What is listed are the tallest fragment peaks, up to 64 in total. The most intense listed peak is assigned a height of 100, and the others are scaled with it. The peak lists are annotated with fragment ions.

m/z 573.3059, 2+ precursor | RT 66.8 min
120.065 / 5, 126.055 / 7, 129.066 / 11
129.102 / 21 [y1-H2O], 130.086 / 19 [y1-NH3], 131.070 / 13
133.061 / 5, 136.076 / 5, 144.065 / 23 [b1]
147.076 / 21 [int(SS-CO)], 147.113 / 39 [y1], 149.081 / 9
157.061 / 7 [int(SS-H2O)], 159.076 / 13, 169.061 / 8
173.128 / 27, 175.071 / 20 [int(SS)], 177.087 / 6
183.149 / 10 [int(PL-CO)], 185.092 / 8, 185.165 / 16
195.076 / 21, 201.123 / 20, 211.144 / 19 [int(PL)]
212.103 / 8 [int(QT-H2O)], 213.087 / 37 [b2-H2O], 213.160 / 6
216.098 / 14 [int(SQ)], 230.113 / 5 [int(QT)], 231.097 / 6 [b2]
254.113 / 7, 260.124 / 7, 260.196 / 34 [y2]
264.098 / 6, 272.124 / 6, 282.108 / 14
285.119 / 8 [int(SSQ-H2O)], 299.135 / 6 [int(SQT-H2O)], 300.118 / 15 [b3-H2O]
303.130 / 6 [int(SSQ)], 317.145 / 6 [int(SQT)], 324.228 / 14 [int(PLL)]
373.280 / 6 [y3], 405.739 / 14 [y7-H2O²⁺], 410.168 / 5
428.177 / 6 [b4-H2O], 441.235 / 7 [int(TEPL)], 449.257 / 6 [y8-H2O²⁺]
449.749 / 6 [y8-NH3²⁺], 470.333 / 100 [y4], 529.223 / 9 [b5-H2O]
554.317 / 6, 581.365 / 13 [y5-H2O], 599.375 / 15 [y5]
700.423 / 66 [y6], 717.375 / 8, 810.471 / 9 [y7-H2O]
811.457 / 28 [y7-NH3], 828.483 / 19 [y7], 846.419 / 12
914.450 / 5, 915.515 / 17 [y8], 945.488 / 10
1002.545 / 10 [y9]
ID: [+42.0106]-TSSQTEPLLK 99%
Mods: acetylation on the N-terminus
Calculated mass: 1144.5976 Da
Precursor error: -0.3 ppm
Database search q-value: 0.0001
From protein: Protein SSUH2 homolog (MARPO_0040s0094, A0A2R6X2V7)
Residues: 2-11
Observed mass: 1144.597 Da

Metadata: Sampled organism(s): Marchantia polymorpha. The peptides result from digestion with trypsin. Recorded with HCD fragmentation (instrument: Orbitrap Exploris 480).